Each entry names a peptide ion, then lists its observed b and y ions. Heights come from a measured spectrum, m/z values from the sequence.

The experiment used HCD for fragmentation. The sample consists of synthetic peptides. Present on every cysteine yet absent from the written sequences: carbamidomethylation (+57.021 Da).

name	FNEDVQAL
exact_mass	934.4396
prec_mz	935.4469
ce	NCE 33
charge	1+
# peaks
132.1019 : 21% <y1+>
203.1390 : 3% <y2+>
262.1186 : 91% <b2+>
331.1976 : 15% <y3+>
391.1612 : 37% <b3+>
430.2660 : 3% <y4+>
506.1881 : 100% <b4+>
605.2566 : 23% <b5+>
733.3151 : 12% <b6+>
804.3522 : 9% <b7+>
END

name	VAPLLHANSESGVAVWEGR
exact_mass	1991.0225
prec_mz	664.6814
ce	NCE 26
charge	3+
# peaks
171.1128 : 28% <b2+>
175.1190 : 2% <y1+>
232.1404 : 10% <y2+>
268.1656 : 1% <b3+>
274.1348 : 5% <y4++>
323.6690 : 7% <y5++>
359.1876 : 2% <y6++>
361.1830 : 15% <y3+>
408.7218 : 1% <y7++>
480.7485 : 2% <y9++>
516.7773 : 1% <b10++>
547.2623 : 81% <y4+>
588.8040 : 34% <b12++>
638.3383 : 11% <b13++>
646.3307 : 56% <y5+>
673.8568 : 7% <b14++>
717.3679 : 100% <y6+>
749.8553 : 8% <y14++>
806.3973 : 7% <y15++>
816.4363 : 12% <y7+>
862.9394 : 4% <y16++>
873.4577 : 19% <y8+>
911.4658 : 90% <y17++>
946.9843 : 10% <y18++>
960.4897 : 17% <y9+>
1032.5472 : 6% <b10+>
1119.5793 : 3% <b11+>
1176.6007 : 33% <b12+>
1275.6692 : 7% <b13+>
1290.6073 : 2% <y12+>
1346.7063 : 4% <b14+>
1361.6444 : 2% <y13+>
END

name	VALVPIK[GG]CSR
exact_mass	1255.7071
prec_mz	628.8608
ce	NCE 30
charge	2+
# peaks
171.1128 : 14% <b2+>
175.1190 : 2% <y1+>
284.1969 : 38% <b3+>
383.2653 : 5% <b4+>
422.1816 : 2% <y3+>
437.7318 : 29% <y6++>
487.2660 : 6% <y7++>
664.3195 : 4% <y4+>
777.4036 : 2% <y5+>
874.4564 : 100% <y6+>
973.5248 : 8% <y7+>
1086.6088 : 5% <y8+>
END

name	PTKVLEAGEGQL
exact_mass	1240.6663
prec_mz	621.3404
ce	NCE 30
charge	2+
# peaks
132.1019 : 32% <y1+>
199.1077 : 31% <b2+>
260.1605 : 32% <y2+>
317.1819 : 30% <y3+>
327.2027 : 68% <b3+>
334.7025 : 1% <b6++>
370.2211 : 4% <b7++>
398.7318 : 8% <b8++>
426.2711 : 73% <b4+>
446.2245 : 7% <y4+>
463.2531 : 57% <b9++>
491.7638 : 48% <b10++>
503.2460 : 28% <y5+>
539.3552 : 77% <b5+>
555.7931 : 100% <b11++>
574.2831 : 46% <y6+>
668.3978 : 89% <b6+>
703.3257 : 22% <y7+>
739.4349 : 76% <b7+>
796.4564 : 37% <b8+>
816.4098 : 11% <y8+>
915.4782 : 5% <y9+>
925.4989 : 75% <b9+>
982.5204 : 57% <b10+>
1043.5731 : 14% <y10+>
1110.5790 : 31% <b11+>
1144.6208 : 13% <y11+>
END

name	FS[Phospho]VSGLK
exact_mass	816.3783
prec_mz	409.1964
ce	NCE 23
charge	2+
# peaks
147.1128 : 39% <y1+>
260.1969 : 7% <y2+>
315.0740 : 38% <b2+>
317.2183 : 20% <y3+>
404.2504 : 89% <y4+>
414.1425 : 1% <b3+>
501.1745 : 2% <b4+>
503.3188 : 90% <y5+>
558.1960 : 2% <b5+>
670.3171 : 100% <y6+>
END

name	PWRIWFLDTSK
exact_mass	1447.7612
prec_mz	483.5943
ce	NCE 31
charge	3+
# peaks
147.1128 : 22% <y1+>
220.6239 : 4% <b3++>
234.1448 : 19% <y2+>
277.1659 : 2% <b4++>
282.1554 : 2% <y5++>
284.1393 : 4% <b2+>
335.1925 : 37% <y3+>
355.6896 : 1% <y6++>
370.2056 : 16% <b5++>
440.2405 : 13% <b3+>
443.7398 : 15% <b6++>
450.2195 : 27% <y4+>
500.2818 : 5% <b7++>
553.3245 : 16% <b4+>
557.7953 : 26% <b8++>
563.3035 : 32% <y5+>
583.3218 : 17% <y9++>
608.3191 : 3% <b9++>
651.8351 : 1% <b10++>
676.3615 : 100% <y10++>
710.3719 : 23% <y6+>
739.4039 : 18% <b5+>
886.4722 : 16% <b6+>
896.4512 : 4% <y7+>
999.5563 : 3% <b7+>
1009.5353 : 1% <y8+>
1114.5833 : 4% <b8+>
END

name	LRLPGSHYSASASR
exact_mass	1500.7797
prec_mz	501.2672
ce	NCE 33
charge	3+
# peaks
175.1190 : 9% <y1+>
262.1510 : 2% <y2+>
270.1924 : 3% <b2+>
333.1881 : 4% <y3+>
381.2245 : 45% <b7++>
383.2765 : 4% <b3+>
420.2201 : 16% <y4+>
439.7094 : 9% <y8++>
462.7561 : 11% <b8++>
483.2254 : 1% <y9++>
491.2572 : 29% <y5+>
506.2722 : 12% <b9++>
511.7361 : 1% <y10++>
537.3508 : 9% <b5+>
541.7907 : 3% <b10++>
560.2625 : 12% <y11++>
578.2892 : 100% <y6+>
585.3067 : 2% <b11++>
616.8046 : 3% <y12++>
620.8253 : 1% <b12++>
624.3828 : 51% <b6+>
741.3526 : 57% <y7+>
761.4417 : 23% <b7+>
878.4115 : 1% <y8+>
END

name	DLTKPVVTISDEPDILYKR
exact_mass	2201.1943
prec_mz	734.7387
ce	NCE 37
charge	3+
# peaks
175.1190 : 39% <y1+>
229.1183 : 23% <b2+>
303.2139 : 9% <y2+>
330.1660 : 18% <b3+>
404.2398 : 4% <y6++>
452.7662 : 28% <y7++>
466.2773 : 22% <y3+>
579.3613 : 33% <y4+>
618.3170 : 3% <y10++>
654.3821 : 21% <b6+>
692.4454 : 56% <y5+>
753.4505 : 18% <b7+>
807.4723 : 26% <y6+>
854.4982 : 19% <b8+>
872.9776 : 3% <y15++>
904.5251 : 100% <y7+>
1033.5676 : 20% <y8+>
1148.5946 : 19% <y9+>
1169.6412 : 3% <b11+>
1235.6266 : 36% <y10+>
1348.7107 : 7% <y11+>
1449.7584 : 6% <y12+>
END

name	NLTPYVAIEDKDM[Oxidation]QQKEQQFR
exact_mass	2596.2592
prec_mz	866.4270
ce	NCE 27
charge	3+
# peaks
228.1343 : 46% <b2+>
329.1819 : 27% <b3+>
578.3045 : 3% <y4+>
619.8010 : 3% <y9++>
707.3471 : 3% <y5+>
741.3619 : 4% <y11++>
798.8754 : 3% <y12++>
835.4421 : 3% <y6+>
863.3967 : 6% <y13++>
919.9387 : 8% <y14++>
955.4573 : 19% <y15++>
1004.9915 : 10% <y16++>
1086.5232 : 6% <y17++>
1135.0496 : 100% <y18++>
1185.5734 : 22% <y19++>
END

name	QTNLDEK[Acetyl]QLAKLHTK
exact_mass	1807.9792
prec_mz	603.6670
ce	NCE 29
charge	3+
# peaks
147.1128 : 15% <y1+>
230.1135 : 11% <b2+>
248.1605 : 18% <y2+>
349.2214 : 2% <y6++>
385.2194 : 13% <y3+>
405.7634 : 5% <y7++>
469.7927 : 2% <y8++>
498.3035 : 10% <y4+>
554.8455 : 20% <y9++>
619.3668 : 27% <y10++>
626.3984 : 11% <y5+>
676.8802 : 100% <y11++>
697.4355 : 21% <y6+>
701.3101 : 2% <b6+>
733.4223 : 32% <y12++>
781.4203 : 6% <b13++>
790.4437 : 36% <y13++>
810.5196 : 17% <y7+>
831.9441 : 8% <b14++>
840.9676 : 14% <y14++>
938.5782 : 9% <y8+>
END